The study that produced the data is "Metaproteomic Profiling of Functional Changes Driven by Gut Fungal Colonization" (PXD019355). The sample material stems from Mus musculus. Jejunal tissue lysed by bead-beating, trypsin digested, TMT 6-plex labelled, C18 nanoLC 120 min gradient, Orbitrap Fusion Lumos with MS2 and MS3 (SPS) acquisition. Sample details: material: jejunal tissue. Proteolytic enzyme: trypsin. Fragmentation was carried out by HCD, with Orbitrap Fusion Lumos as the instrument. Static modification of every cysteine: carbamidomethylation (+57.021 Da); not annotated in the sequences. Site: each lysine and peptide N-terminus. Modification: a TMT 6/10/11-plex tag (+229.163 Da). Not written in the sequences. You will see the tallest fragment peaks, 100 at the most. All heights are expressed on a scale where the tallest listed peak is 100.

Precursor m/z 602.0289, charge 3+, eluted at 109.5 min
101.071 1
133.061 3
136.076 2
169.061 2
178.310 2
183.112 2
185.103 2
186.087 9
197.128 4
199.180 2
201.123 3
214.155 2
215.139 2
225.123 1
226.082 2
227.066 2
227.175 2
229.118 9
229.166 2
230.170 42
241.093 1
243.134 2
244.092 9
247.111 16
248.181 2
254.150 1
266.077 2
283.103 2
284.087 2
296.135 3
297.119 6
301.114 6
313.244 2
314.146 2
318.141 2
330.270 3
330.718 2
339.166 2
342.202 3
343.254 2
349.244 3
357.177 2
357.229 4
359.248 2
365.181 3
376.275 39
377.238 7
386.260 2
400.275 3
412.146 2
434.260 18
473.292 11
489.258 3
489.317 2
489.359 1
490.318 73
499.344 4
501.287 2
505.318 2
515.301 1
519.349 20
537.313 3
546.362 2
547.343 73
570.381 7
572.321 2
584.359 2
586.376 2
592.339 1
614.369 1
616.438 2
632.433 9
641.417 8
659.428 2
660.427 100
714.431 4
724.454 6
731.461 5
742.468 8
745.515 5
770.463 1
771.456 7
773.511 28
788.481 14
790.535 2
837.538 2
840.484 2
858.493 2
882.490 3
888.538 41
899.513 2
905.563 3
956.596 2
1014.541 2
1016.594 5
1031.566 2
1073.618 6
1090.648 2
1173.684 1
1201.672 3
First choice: FGILLDQGQLNK
Match confidence: very strong
Mods: only the fixed ones
Bond coverage: 11 of 11
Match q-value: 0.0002
Precursor neutral mass: 1803.065 Da
Residues whose order the peaks leave open: none
Peak identities: b4 at 660.43 | b3 at 547.34 | y2 at 490.32 | cleaved tag at 230.17 | b6 at 888.54 | y1 at 376.28 | b5 at 773.51 | a3 at 519.35 | b2 at 434.26 | y5 at 788.48 | y2-NH3 at 473.29 | int. QG at 186.09 | int. LD at 229.12 | int. DQ at 244.09 | a4 at 632.43 | b1 at 377.24 | y5-NH3 at 771.46 | b8 at 1073.62 | int. DQG at 301.11 | y4 at 731.46 | a5 at 745.52 | b7 at 1016.59 | y11 2+ at 714.43 | a1 at 349.24 | int. LLD at 342.20 | b9 at 1201.67 | int. LD-CO at 201.12 | y6-NH3 at 899.51 | y7 at 1031.57 | y3-NH3 at 586.38 | int. IL-CO at 199.18 | y7-NH3 at 1014.54 | int. LDQ at 357.18 | int. IL at 227.18 | int. QGQ at 314.15 | y1-NH3 at 359.25 | a9 at 1173.68 | immonium Q at 101.07